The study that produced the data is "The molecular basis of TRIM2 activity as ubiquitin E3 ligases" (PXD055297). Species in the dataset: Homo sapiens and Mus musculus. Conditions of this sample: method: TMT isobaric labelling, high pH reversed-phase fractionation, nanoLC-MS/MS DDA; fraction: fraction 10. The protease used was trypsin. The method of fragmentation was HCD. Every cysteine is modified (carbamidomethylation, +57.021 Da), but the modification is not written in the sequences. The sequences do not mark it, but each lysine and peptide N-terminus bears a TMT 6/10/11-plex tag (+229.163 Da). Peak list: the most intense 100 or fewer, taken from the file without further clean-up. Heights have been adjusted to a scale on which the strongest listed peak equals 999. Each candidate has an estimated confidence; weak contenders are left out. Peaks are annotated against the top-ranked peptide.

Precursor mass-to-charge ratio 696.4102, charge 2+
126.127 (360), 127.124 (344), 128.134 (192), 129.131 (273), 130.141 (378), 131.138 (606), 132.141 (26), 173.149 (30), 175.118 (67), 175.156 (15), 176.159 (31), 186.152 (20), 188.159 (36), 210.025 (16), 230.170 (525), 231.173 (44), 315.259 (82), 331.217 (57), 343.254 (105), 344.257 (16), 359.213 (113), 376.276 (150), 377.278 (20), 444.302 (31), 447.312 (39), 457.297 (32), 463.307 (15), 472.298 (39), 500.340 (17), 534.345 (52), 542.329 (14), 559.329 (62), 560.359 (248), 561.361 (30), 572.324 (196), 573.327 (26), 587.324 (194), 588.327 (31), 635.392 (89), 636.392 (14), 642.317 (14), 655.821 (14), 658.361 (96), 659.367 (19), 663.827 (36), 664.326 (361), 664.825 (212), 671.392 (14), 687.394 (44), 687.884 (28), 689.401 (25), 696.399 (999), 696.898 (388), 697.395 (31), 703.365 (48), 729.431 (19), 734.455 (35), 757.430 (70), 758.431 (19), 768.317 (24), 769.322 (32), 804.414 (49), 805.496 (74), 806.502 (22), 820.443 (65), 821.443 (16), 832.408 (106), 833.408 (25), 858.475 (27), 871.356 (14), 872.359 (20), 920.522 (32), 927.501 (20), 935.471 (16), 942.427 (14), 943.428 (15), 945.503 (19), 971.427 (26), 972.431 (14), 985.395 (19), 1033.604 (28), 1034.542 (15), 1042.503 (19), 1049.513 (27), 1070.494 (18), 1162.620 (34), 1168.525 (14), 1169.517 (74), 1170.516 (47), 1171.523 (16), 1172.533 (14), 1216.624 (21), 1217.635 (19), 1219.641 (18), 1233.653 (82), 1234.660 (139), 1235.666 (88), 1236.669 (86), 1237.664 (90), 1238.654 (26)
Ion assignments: 131.138: reporter; 230.170: whole tag; 130.141: reporter; 126.127: reporter; 127.124: reporter; 129.131: reporter; 587.324: b(3); 128.134: reporter; 376.276: y(1); 359.213: b(1); 658.361: b(4); 635.392: y(4); 805.496: y(6); 757.430: b(5); 559.329: a(3); 331.217: a(1); 534.345: y(3); 231.173: whole tag 13C; 447.312: y(2); 472.298: b(2); 734.455: y(5); 920.522: y(7); 588.327: b(3) 13C; 444.302: a(2); 1033.604: y(8); 858.475: b(6); 132.141: reporter 13C; 806.502: y(6) 13C; 377.278: y(1) 13C; 927.501: b(7)-18; 758.431: b(5) 13C; 729.431: a(5); 945.503: b(7); 659.367: b(4) 13C; 636.392: y(4) 13C
ID: ELDAVTSAK
Confidence: secure, 99%
PTMs: only the fixed ones
Mass error: -1.1 ppm
Intensity explained: 48%
Bonds covered: 8 of 8
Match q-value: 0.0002
Organism: Mus musculus
Observed mass: 1390.806 Da